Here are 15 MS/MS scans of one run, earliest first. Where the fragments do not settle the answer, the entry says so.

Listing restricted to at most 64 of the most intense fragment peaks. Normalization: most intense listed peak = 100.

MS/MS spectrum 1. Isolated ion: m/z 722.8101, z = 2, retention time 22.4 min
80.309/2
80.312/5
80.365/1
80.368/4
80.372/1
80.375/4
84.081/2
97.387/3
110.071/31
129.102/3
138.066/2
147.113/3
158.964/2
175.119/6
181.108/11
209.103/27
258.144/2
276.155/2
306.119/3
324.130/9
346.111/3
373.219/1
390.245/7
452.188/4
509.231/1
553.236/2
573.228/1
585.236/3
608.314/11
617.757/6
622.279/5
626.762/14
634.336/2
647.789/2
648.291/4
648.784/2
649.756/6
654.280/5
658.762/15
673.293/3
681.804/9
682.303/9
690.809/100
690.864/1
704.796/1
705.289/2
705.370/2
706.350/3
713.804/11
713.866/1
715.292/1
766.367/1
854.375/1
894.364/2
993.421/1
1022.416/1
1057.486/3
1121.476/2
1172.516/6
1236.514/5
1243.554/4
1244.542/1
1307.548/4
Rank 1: HADQYKEQM(ox)EK + a sodium ion in place of a proton (+21.982 Da) (site open)
Reliability: probable
Competing matches: none
Protein match: Myosin-10 (MYH10, P35580)
Annotated peaks:
imm(K-NH3)	84.081
imm(H)	110.071
y1-H2O	129.102
y1	147.113
a2	181.108
b2	209.103
y2-H2O	258.144
y2	276.155
b3-H2O	306.119
b3	324.130
b4	452.188
b9++	585.236
y10-CH4SO++	622.279
b10++	649.756
y10++	654.280
precursor-CH4SO++	690.809
precursor-H2O++	713.804
y6-CH4SO	766.367
b7	894.364
y7	993.421
y8-CH4SO	1057.486
y9-CH4SO	1172.516
y9	1236.514
y10-CH4SO	1243.554
y10	1307.548

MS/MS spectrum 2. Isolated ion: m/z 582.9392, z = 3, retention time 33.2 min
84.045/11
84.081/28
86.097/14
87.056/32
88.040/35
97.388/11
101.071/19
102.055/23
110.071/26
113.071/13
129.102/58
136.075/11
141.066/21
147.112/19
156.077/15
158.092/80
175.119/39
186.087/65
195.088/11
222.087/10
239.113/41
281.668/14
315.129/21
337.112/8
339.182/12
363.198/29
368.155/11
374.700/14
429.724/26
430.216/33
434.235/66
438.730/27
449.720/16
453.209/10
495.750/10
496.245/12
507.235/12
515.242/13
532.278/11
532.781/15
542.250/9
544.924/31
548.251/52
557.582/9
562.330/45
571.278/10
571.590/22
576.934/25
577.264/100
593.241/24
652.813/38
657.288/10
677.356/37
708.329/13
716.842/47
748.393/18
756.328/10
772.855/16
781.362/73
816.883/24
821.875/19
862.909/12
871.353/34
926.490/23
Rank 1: NAEQYKDQADKASTR plus a sodium ion in place of a proton (+21.982 Da), site not determined
Reliability: probable
Competing matches: none
Protein match: Myosin-9 (MYH9, P35579)
Annotated peaks:
imm(E-H2O)	84.045
imm(K-NH3)	84.081
a1	87.056
imm(D)	88.040
imm(Q)	101.071
imm(E)	102.055
imm(Y)	136.075
a2	158.092
y1	175.119
b2	186.087
y5++	281.668
b3	315.129
internal D(na)QA	337.112
y6++	339.182
y3	363.198
y7++	374.700
y8-H2O++	429.724
y8-NH3++	430.216
y4	434.235
y8++	438.730
y9++	507.235
y14+++	544.924
y5	562.330
y10++	571.278
precursor-H2O+++	576.934
precursor-NH3+++	577.264
b10++	593.241
y11++	652.813
b11++	657.288
y6	677.356
y12-NH3++	708.329
y12++	716.842
y7	748.393
y13-NH3++	772.855
y13++	781.362
y14++	816.883
b7	871.353

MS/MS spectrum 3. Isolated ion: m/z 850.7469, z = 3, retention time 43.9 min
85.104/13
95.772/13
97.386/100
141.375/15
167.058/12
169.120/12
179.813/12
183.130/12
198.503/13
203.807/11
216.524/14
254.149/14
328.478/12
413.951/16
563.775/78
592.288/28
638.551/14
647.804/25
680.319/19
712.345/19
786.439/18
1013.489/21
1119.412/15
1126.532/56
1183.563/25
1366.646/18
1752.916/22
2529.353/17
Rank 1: no reliable match

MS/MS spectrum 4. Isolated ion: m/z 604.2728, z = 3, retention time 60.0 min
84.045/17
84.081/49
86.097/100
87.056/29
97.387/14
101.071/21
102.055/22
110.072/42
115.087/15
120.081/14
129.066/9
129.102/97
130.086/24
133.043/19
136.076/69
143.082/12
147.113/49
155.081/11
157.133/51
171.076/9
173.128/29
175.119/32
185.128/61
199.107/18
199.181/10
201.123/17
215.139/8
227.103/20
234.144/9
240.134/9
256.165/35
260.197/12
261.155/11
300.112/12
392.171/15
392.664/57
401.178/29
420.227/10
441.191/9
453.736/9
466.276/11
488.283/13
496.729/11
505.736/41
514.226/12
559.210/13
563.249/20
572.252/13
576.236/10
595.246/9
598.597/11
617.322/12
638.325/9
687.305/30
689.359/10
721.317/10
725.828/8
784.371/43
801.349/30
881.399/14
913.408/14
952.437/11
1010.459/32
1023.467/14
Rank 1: C(pyrocam)RVC(cam)KNPESNYC(cam)LK
Reliability: likely
Competing matches: none
Annotated peaks:
imm(E-H2O)	84.045
imm(K-NH3)	84.081
imm(L/I)	86.097
imm(N)	87.056
imm(E)	102.055
y1-H2O	129.102
y1-NH3	130.086
imm(C(cam))	133.043
imm(Y)	136.076
y1	147.113
internal PE-CO	199.107
internal PE	227.103
y2	260.197
b2	300.112
b6-H2O++	392.171
b6-NH3++	392.664
b6++	401.178
y3	420.227
b7-NH3++	441.191
y8-H2O++	496.729
y8++	505.736
b8++	514.226
b4	559.210
precursor-NH3+++	598.597
b5	687.305
y6	784.371
b6	801.349
y7	913.408
y8	1010.459

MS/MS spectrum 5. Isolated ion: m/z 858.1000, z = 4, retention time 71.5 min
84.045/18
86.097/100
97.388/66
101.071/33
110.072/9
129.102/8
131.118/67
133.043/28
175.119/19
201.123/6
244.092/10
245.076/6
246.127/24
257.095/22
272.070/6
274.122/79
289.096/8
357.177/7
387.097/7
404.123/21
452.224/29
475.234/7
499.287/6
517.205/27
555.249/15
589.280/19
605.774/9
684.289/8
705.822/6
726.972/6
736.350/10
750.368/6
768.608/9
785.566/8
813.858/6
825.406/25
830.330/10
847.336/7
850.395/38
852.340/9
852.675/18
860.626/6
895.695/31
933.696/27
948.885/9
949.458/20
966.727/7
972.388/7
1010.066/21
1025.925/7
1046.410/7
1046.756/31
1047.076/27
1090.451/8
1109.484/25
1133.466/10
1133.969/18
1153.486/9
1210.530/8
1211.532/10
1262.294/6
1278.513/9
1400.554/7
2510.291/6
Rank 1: LC(cam)QDIDEC(cam)ESGAHQC(cam)SEAQ(deam)TC(cam)VNFHGGYR
Reliability: probable
Competing matches: none
Modifications: carbamidomethylation on C2, carbamidomethylation on C8, carbamidomethylation on C15, deamidation on Q19 and carbamidomethylation on C21
Elemental formula: C137H205N43O53S4
Protein match: EGF-containing fibulin-like extracellular matrix protein 2 (EFEMP2, O95967)
Annotated peaks:
imm(E-H2O)	84.045
imm(L/I)	86.097
imm(Q)	101.071
imm(H)	110.072
imm(C(cam))	133.043
y1	175.119
internal QD	244.092
internal DE	245.076
y6+++	246.127
b2	274.122
internal C(cam)Q	289.096
internal QDI	357.177
internal C(cam)QD	404.123
y4	452.224
y8++	475.234
b4	517.205
y9++	555.249
y5	589.280
y10++	605.774
y12++	705.822
y6	736.350
y14++	813.858
y7	850.395
y22+++	852.675
y23+++	895.695
y16-H2O++	948.885
y8	949.458
y26+++	1010.066
y19++	1090.451
y9	1109.484
y20++	1133.969
y10	1210.530
y10 isotope	1211.532
y22++	1278.513
y24++	1400.554

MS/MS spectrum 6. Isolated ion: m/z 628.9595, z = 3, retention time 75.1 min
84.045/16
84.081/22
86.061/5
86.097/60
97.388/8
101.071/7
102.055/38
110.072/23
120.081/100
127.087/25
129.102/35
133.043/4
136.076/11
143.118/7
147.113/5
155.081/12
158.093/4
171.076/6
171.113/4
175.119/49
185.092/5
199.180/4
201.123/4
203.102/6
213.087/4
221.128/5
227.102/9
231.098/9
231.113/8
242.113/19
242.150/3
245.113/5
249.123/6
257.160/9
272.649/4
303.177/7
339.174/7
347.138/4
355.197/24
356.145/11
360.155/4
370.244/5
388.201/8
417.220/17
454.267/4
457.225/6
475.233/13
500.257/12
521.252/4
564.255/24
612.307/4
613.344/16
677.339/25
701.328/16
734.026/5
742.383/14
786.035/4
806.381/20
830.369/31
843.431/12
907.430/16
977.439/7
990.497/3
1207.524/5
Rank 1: KC(cam)VSPEEFTEIM(ox)NQR via the M+1 peak
Reliability: confident
Competing matches: none
Modifications: carbamidomethylation on C2 and oxidation on M12
Elemental formula: C78H126N22O28S2
Protein match: Hydroxymethylglutaryl-CoA synthase, mitochondrial (HMGCS2, P54868)
Annotated peaks:
imm(E-H2O)	84.045
imm(K-NH3)	84.081
imm(L/I)	86.097
imm(Q)	101.071
imm(E)	102.055
imm(F)	120.081
imm(C(cam))	133.043
y1-NH3	158.093
y1	175.119
internal SP	185.092
internal TE-CO	203.102
internal TE-H2O	213.087
internal FT-CO	221.128
internal PE	227.102
internal TE	231.098
internal FT-H2O	231.113
internal FT	249.123
y2	303.177
y5++	339.174
internal C(cam)VS	347.138
internal PEE	356.145
b3	388.201
y3	417.220
b4-H2O	457.225
b4	475.233
y4-CH4SO	500.257
y4	564.255
y5-CH4SO	613.344
y5	677.339
b6	701.328
y6-CH4SO	742.383
y6	806.381
b7	830.369
y7-CH4SO	843.431
y7	907.430
b8	977.439
y8-CH4SO	990.497
b10	1207.524

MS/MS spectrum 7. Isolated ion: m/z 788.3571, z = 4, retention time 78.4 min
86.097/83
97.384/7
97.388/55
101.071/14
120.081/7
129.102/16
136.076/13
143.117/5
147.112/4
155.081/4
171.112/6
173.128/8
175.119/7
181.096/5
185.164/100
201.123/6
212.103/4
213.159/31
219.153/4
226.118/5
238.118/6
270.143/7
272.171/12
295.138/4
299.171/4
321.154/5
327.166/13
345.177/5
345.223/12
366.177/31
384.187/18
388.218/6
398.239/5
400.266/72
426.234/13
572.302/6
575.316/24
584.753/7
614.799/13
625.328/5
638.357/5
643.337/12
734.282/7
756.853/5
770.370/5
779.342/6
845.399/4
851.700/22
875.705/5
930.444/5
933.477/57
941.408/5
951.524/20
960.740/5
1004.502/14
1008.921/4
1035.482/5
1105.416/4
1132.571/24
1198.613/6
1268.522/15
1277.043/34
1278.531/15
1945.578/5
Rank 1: LVGGPTAPGSGHTIQGQFC(cam)DYC(cam)NSEDPRK via the M+2 peak
Reliability: probable
Competing matches: none
Modifications: carbamidomethylation on C19 and carbamidomethylation on C22
Elemental formula: C132H202N40O46S2
Protein match: Laminin subunit alpha-3 (LAMA3, Q16787)
Annotated peaks:
imm(L/I)	86.097
imm(Q)	101.071
imm(F)	120.081
y1-H2O	129.102
imm(Y)	136.076
y1	147.112
internal GP	155.081
a2	185.164
internal GGP	212.103
b2	213.159
internal APG	226.118
internal PTA	270.143
internal IQG	299.171
internal GPTA	327.166
y3	400.266
y9++	584.753
y22+++	851.700
y25+++	941.408
y16++	1008.921
b13	1132.571
y22-NH3++	1268.522
y22++	1277.043

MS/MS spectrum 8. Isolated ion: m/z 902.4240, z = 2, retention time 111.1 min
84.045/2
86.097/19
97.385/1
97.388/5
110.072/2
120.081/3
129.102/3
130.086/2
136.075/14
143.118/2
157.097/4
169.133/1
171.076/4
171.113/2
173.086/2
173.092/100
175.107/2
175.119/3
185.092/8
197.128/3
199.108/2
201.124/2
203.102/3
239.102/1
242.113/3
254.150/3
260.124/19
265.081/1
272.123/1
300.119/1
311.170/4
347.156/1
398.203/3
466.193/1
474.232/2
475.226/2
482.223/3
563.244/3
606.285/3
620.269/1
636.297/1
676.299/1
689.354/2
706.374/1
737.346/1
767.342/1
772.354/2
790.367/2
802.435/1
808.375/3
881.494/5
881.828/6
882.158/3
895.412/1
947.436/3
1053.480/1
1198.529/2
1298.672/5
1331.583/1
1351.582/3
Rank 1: TTSGYAGGLSSAYGGLTSPG
Reliability: probable
Competing matches: none
Modifications: none
Elemental formula: C77H118N20O30
Protein match: Keratin, type II cytoskeletal 8 (KRT8, P05787)
Annotated peaks:
imm(L/I)	86.097
imm(Y)	136.075
internal GL-CO	143.118
internal GL	171.113
y2	173.092
a2	175.107
b2-H2O	185.092
internal LS	201.124
b2	203.102
y3-H2O	242.113
y3	260.124
b3-H2O	272.123
b4	347.156
b6-H2O	563.244
b7-H2O	620.269
b9-H2O	790.367
b9	808.375
b10	895.412
b12	1053.480
b13-H2O	1198.529

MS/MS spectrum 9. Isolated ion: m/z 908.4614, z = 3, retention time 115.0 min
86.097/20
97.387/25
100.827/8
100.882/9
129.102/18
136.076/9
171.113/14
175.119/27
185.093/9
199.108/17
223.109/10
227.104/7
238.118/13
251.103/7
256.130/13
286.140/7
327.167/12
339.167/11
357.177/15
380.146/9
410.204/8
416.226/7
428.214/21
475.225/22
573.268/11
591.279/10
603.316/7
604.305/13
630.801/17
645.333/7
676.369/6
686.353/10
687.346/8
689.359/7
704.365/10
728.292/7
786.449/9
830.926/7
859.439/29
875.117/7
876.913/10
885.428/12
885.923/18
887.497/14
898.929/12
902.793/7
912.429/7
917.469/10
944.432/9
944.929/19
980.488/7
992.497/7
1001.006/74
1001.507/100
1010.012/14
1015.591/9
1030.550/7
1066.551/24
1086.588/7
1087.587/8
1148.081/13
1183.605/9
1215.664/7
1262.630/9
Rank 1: AQRPHGGAEASGGLRFGASAAQGWRAR via the M+1 peak
Reliability: unlikely
Competing matches: EYQALQRAYALLQEQVGGTLDAER via the M+1 peak (unlikely)
The evidence is split between these peptides.
Annotated peaks (best match):
imm(L/I)	86.097
y1	175.119
b14++	645.333
b7-H2O	686.353
b7	704.365
y20-H2O++	1001.006
y20-NH3++	1001.507
y20++	1010.012

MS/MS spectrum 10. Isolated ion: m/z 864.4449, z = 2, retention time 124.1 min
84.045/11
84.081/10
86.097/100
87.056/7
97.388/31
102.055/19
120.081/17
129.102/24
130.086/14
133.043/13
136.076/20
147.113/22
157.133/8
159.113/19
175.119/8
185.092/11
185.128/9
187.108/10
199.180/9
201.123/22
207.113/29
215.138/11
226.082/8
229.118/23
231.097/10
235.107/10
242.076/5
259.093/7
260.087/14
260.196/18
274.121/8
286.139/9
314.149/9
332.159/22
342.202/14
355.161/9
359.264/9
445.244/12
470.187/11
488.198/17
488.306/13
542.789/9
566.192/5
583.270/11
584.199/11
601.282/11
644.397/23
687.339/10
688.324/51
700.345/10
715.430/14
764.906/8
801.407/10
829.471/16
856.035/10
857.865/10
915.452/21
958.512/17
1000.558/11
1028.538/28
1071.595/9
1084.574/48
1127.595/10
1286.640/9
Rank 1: DGSIDLVINLPN(deam)NNTK
Reliability: unlikely
Competing matches: DGSIDLVINLPNN(deam)NTK (unlikely); DGSIDLVINLPNNN(deam)TK (unlikely)
Same sequence; the site is what is uncertain.
Protein match: Carbamoyl-phosphate synthase [ammonia], mitochondrial (CPS1, P31327)
Annotated peaks (best match):
imm(K-NH3)	84.081
imm(L/I)	86.097
imm(N)	87.056
y1-H2O	129.102
y1-NH3	130.086
y1	147.113
b3-H2O	242.076
b3	260.087
internal IDL	342.202
b4-H2O	355.161
b5-H2O	470.187
b5	488.198
b6-H2O	583.270
b6	601.282
y6	688.324
b7	700.345
y7	801.407
y8	915.452
y9	1028.538
y10	1127.595

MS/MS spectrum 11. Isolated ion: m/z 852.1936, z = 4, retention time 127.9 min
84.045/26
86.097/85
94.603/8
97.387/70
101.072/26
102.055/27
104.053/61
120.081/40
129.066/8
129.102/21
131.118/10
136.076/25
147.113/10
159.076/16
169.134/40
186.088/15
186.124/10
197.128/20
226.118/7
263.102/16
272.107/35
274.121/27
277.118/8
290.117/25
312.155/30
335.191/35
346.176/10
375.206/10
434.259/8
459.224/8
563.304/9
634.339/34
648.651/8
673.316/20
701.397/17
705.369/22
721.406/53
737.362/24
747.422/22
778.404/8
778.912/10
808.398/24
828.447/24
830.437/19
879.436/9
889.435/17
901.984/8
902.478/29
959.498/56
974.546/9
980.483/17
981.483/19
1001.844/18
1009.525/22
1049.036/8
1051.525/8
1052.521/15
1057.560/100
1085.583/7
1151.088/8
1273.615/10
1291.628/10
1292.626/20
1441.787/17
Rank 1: GTMLGKIEFEGQPVDFVDPNKQNLIAEVSTK via the M+1 peak
Reliability: confident
Competing matches: none
Modifications: none
Elemental formula: C151H242N38O49S
Protein match: Carbamoyl-phosphate synthase [ammonia], mitochondrial (CPS1, P31327)
Annotated peaks:
imm(E-H2O)	84.045
imm(L/I)	86.097
imm(Q)	101.072
imm(E)	102.055
imm(M)	104.053
imm(F)	120.081
y1-H2O	129.102
y1	147.113
b2	159.076
internal PV-CO	169.134
internal GQ	186.088
internal GK	186.124
internal PV	197.128
internal QP	226.118
internal DF	263.102
b3-H2O	272.107
internal EF	277.118
b3	290.117
internal PVD	312.155
y3	335.191
internal TML	346.176
y4	434.259
internal PVDF	459.224
y5	563.304
y6	634.339
internal PVDFVD	673.316
b7	701.397
y19+++	705.369
y13++	721.406
y7	747.422
y14++	778.912
y15++	828.447
b8	830.437
y16++	901.984
y16++ isotope	902.478
y17++	959.498
y9	974.546
y19-NH3++	1049.036
y19++	1057.560
y10-NH3	1085.583
b12-H2O	1273.615
b12	1291.628
b12 isotope	1292.626
y13	1441.787

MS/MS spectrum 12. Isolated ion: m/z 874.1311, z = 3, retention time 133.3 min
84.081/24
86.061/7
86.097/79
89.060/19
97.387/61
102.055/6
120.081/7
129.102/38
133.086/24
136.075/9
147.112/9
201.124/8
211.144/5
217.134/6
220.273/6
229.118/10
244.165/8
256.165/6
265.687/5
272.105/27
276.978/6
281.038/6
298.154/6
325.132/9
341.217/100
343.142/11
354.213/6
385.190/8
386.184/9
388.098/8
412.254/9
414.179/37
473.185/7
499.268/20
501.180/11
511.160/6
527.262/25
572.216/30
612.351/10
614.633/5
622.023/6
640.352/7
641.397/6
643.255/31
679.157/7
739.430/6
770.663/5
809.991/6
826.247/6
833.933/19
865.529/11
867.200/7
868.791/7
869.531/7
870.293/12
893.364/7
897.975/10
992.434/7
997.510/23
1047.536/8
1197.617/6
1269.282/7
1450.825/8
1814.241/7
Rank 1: C(pyrocam)KAAILWKPGAPFSIEEVEVAPPK
Reliability: likely
Competing matches: none
Annotated peaks:
imm(K-NH3)	84.081
imm(L/I)	86.097
imm(E)	102.055
imm(F)	120.081
y1-H2O	129.102
y1	147.112
internal SI	201.124
internal EV	229.118
y2	244.165
y5++	256.165
b2	272.105
b3-H2O	325.132
y3	341.217
b3	343.142
internal KPGA	354.213
a4	386.184
y4	412.254
b4	414.179
y9++	499.268
b5	527.262
a6	612.351
b6	640.352
y7	739.430
y16++	833.933
y17++	897.975
y9	997.510
y11	1197.617

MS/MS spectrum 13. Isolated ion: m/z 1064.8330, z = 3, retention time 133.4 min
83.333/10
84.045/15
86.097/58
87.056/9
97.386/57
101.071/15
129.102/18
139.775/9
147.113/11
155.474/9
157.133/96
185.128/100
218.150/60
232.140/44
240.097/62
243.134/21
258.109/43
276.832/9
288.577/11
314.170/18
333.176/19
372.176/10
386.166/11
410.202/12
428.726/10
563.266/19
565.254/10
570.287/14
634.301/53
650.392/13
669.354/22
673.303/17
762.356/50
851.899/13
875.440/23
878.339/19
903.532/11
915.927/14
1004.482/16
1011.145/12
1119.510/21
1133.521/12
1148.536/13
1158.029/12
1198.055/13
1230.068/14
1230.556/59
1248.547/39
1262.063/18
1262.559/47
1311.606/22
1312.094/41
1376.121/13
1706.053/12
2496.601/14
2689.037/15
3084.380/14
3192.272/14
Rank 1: ALEQQVEEM(ox)RTQ(deam)LEELEDELQATEDAK
Reliability: probable
Competing matches: none
Modifications: oxidation on M9 and deamidation on Q12
Elemental formula: C131H214N34O56S
Protein match: Myosin-10 (MYH10, P35580)
Annotated peaks:
imm(E-H2O)	84.045
imm(L/I)	86.097
imm(Q)	101.071
y1-H2O	129.102
y1	147.113
a2	157.133
b2	185.128
y2	218.150
internal EQ-H2O	240.097
internal LE	243.134
internal EQ	258.109
b3	314.170
y3	333.176
internal Q(deam)LE	372.176
internal EQQ	386.166
y5	563.266
b5	570.287
y6	634.301
b6	669.354
y7	762.356
b14++	851.899
y8	875.440
y9	1004.482
y10	1119.510
y19++	1133.521
y20++	1198.055
y21-CH4SO++	1230.556
y11	1248.547
y21++	1262.559
y22++	1312.094
y23++	1376.121

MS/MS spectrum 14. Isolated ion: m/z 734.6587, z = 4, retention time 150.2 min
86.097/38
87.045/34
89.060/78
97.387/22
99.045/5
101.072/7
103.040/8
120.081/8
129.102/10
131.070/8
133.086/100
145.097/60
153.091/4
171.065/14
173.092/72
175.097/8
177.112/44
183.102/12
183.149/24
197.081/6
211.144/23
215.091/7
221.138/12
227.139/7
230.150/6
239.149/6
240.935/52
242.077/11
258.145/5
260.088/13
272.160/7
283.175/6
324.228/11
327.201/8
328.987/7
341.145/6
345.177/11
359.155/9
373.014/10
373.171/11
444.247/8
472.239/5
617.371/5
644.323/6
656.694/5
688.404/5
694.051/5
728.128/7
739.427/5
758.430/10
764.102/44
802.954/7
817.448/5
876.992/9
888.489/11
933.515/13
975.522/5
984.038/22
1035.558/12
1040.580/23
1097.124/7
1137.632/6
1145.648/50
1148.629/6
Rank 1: TAVDSGIPLLTNFQVTKLFAEAVQKSR via the M+2 peak
Reliability: confident
Competing matches: none
Modifications: none
Elemental formula: C132H217N35O40
Protein match: Carbamoyl-phosphate synthase [ammonia], mitochondrial (CPS1, P31327)
Annotated peaks:
imm(L/I)	86.097
imm(Q)	101.072
imm(F)	120.081
a2	145.097
b2	173.092
internal DSG-H2O	242.077
internal SGI	258.145
internal DSG	260.088
b3	272.160
internal IPL	324.228
internal VDSG	359.155
internal AVDS	373.171
y5	617.371
b7	644.323
y6	688.404
y18+++	694.051
y20+++	764.102
y14++	802.954
y7	817.448
y8	888.489
y16++	933.515
y17-NH3++	975.522
y17++	984.038
y9	1035.558
y18++	1040.580
y19++	1097.124
y20++	1145.648

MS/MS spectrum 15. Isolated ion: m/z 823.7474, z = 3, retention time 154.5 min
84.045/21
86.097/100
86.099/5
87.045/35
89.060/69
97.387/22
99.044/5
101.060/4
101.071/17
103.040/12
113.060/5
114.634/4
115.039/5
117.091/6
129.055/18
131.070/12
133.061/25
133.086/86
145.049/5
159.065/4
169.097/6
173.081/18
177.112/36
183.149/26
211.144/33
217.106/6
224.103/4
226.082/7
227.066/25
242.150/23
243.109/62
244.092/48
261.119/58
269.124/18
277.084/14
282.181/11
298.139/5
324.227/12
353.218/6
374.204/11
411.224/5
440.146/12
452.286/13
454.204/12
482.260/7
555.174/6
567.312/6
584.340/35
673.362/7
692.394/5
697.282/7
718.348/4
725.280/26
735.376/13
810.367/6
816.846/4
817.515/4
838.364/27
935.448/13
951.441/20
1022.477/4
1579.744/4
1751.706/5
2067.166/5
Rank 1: M(ox)EYDGILIAGGPGNPALAEPLIQN
Reliability: probable
Competing matches: none
Modifications: oxidation on M1
Elemental formula: C109H173N27O36S
Protein match: Carbamoyl-phosphate synthase [ammonia], mitochondrial (CPS1, P31327)
Annotated peaks:
imm(E-H2O)	84.045
imm(L/I)	86.097
imm(Q)	101.071
y1	133.061
internal IAG	242.150
y2-H2O	243.109
y2-NH3	244.092
y2	261.119
internal PGN	269.124
b2	277.084
internal PAL	282.181
internal AEP	298.139
internal PLI	324.227
internal PALA	353.218
y3	374.204
internal LAEP	411.224
b3	440.146
internal PLIQ	452.286
internal PALAE	482.260
b4	555.174
y5-NH3	567.312
y5	584.340
a6	697.282
b6	725.280
a7	810.367
b7	838.364
b8	951.441
b9	1022.477

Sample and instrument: Biological source: Homo sapiens. Sample conditions: material: liver tissue; extract: insoluble fraction (RIPA pellet re-extraction). Protease for the digest: trypsin. Instrument and fragmentation method: Q Exactive Plus, HCD.